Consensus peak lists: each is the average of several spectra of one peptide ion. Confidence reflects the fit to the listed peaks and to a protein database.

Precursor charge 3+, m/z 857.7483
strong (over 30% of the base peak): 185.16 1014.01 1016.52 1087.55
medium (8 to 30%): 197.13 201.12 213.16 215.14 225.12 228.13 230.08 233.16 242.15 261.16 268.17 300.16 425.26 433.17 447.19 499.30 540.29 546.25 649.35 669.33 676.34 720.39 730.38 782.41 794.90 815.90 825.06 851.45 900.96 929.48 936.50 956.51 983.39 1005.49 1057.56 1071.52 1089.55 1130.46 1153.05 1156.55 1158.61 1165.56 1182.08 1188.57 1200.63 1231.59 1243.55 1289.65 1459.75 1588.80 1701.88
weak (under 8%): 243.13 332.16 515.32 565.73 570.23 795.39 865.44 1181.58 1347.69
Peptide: IQPGYDHSYYFIASFIEDHLR
Probability: 0.99
Elemental formula: C121H167N29O34; Monoisotopic mass: 2570.2230 Da; Share of listed intensity explained: 26%; Bond coverage: 10 of 20; From protein: S-formylglutathione hydrolase YeiG (yeiG, P33018); Residues: 250-270; Protein's organism: Escherichia coli
Annotated peaks: 425.26: y3 | 540.29: y4 | 669.33: y5 | 782.41: y6 | 929.48: y7 | 1016.52: y8 | 1087.55: y9 | 1200.63: y10 | 1347.69: y11 | 1165.56: y19 2+ | 242.15: b2 | 1156.55: y19-H2O 2+ | 225.12: b2-NH3 | 433.17: int(PGYD) | 570.23: int(PGYDH)

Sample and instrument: The sample material stems from Escherichia coli. These are HCD spectra.